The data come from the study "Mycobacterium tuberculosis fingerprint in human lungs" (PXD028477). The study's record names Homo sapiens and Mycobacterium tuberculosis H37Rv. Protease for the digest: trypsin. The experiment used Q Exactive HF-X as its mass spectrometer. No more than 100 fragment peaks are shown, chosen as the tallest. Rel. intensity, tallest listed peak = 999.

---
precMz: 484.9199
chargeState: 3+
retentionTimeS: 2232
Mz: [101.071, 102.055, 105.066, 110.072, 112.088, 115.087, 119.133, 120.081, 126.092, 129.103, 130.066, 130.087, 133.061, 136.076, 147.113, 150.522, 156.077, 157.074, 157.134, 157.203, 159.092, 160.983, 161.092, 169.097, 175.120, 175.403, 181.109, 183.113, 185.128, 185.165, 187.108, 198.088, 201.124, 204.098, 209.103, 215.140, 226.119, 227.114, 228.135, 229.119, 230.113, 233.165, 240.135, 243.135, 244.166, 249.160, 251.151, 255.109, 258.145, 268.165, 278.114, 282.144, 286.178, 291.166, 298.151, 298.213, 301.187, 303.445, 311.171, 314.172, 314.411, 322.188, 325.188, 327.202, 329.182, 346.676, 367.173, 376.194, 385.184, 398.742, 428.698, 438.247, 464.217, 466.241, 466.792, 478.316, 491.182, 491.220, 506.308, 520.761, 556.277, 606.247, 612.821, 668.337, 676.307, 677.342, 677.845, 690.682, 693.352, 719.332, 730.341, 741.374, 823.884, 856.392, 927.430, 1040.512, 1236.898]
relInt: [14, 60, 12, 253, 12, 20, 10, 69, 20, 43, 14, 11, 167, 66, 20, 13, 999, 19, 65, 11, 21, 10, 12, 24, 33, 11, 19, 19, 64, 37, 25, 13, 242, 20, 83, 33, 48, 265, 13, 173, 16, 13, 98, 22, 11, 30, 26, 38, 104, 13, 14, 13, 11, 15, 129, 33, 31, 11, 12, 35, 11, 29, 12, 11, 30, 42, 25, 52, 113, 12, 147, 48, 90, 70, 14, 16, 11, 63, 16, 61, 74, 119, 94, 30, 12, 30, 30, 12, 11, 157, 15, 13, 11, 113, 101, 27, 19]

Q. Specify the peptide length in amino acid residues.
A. It contains 13 residues.

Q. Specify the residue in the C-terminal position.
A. Residue: arginine (R).

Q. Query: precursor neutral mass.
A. Result 1451.738 Da; calc: (m/z − 1.00728) × 3.

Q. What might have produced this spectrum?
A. VELALAHLDDNSR
Est. probability: 0.99

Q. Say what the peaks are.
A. 102.055 (imm(E)); 110.072 (imm(H)); 112.088 (imm(R-NH3)); 175.120 (y1); 201.124 (a2); 229.119 (b2); 298.213 (internal LAL); 314.172 (internal ELA); 322.188 (internal LAH); 376.194 (y3); 428.698 (y7++); 464.217 (y8++); 491.220 (y4); 520.761 (y9++); 556.277 (y10++); 606.247 (y5); 612.821 (y11++); 668.337 (y12-H2O++); 677.342 (y12++); 677.845 (y12++ iso1); 719.332 (y6); 856.392 (y7); 927.430 (y8); 1040.512 (y9)

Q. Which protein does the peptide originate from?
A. Zinc chaperone Rv0106 (Rv0106, P9WPI5, Mycobacterium tuberculosis), residues 199 to 211.

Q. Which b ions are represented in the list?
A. b2.

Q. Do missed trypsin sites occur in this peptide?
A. None present.

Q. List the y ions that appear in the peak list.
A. y1, y3, y4, y5, y6, y7, y8, y9, y10, y11 and y12.